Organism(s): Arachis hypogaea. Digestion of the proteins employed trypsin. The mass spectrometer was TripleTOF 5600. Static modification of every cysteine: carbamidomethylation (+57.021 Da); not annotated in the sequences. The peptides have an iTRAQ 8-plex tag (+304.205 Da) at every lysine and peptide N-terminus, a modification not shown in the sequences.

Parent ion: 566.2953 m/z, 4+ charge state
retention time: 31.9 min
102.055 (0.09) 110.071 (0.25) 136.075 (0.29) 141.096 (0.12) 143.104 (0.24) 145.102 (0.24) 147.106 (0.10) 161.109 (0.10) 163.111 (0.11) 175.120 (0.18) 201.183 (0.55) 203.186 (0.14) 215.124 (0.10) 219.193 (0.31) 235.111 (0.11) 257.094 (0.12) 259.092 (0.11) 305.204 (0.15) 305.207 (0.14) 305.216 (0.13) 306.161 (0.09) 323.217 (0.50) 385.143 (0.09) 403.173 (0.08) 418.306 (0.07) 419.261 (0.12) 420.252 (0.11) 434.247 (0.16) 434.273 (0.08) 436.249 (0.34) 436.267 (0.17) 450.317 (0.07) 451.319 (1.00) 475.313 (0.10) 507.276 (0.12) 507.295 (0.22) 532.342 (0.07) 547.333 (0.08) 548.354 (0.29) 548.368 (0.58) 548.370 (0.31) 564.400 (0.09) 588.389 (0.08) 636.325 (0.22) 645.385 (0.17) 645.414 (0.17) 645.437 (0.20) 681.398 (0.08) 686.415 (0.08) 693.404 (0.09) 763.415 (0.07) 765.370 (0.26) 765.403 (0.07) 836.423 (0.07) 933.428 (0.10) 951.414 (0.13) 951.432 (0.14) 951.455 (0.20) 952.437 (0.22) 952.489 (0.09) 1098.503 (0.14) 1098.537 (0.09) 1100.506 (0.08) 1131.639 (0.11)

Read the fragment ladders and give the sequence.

Precursor at m/z 566.2953 and 4+, hence neutral mass 2261.152 Da.

Starting from water plus a proton (19.018), the y series reads from the C-terminus:
y1 451.319: +432.301 = K(+304.21)
y2 548.370: +97.051 = P
y3 645.414: +97.044 = P
The last y ion falls 1616.75 short of MH+, which corresponds to residues left unassigned

b series (read from the N-terminus; start 1.007, a proton):
b1 436.249: +435.242 = M with the terminal +304.21
b2 507.295: +71.046 = A
b3 636.325: +129.030 = E
b4 765.370: +129.045 = E
b5 836.423: +71.053 = A
b6 951.432: +115.009 = D
b7 1098.503: +147.071 = F

Across the two ladders, b 1098.503 to the complement of y 645.414: 519.25 = residues left unassigned

Partial sequence: MAEEADF[519.25]PPK.

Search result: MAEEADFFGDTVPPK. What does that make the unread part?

519.25: FGDTV, 519.233 by calculation
Whole peptide: calculated 2261.150 Da, measured 2261.152.

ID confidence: confident
Peak identities: y1+ 451.319 | y3++ 323.217 | b1+ 436.249 | y2+ 548.370 | b4+ 765.370 | b3+ 636.325 | b2+ 507.295 | y3+ 645.414 | b6+ 951.432 | b7+ 1098.503 | b6-H2O+ 933.428 | Imm-E 102.055 | b5+ 836.423